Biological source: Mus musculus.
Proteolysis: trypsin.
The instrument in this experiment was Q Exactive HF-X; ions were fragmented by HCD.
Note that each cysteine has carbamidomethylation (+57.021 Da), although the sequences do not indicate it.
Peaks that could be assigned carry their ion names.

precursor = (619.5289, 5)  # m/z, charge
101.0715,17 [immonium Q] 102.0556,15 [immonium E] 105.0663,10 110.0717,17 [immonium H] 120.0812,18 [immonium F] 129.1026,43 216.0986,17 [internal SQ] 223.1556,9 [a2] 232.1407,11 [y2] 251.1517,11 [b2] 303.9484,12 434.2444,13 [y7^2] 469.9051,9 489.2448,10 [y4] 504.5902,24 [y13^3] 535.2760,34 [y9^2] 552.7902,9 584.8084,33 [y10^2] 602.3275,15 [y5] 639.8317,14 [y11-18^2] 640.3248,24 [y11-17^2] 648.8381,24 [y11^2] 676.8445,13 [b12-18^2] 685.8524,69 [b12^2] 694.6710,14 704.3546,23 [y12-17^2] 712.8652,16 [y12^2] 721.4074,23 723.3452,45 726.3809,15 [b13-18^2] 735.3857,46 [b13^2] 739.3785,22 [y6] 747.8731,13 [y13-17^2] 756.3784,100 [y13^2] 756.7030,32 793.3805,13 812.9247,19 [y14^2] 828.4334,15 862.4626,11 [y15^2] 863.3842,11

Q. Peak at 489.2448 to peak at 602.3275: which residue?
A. Gap: 113.0827 | Match: leucine or isoleucine (L/I) | Residue mass: 113.0841

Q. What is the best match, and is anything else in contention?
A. HIDDKVFLTTAEVISQQVSDKHLQEGR (very high)

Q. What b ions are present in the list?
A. b2, b12 and b13.

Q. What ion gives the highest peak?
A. That's y13^2 at m/z 756.3784, in other words the last 13 residues (SQQVSDKHLQEGR), charge 2+.

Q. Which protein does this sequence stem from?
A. NADP-dependent malic enzyme (Me1, P06801), residues 472 to 498.

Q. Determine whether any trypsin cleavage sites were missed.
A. 2; cleavage was missed after K5 and K21.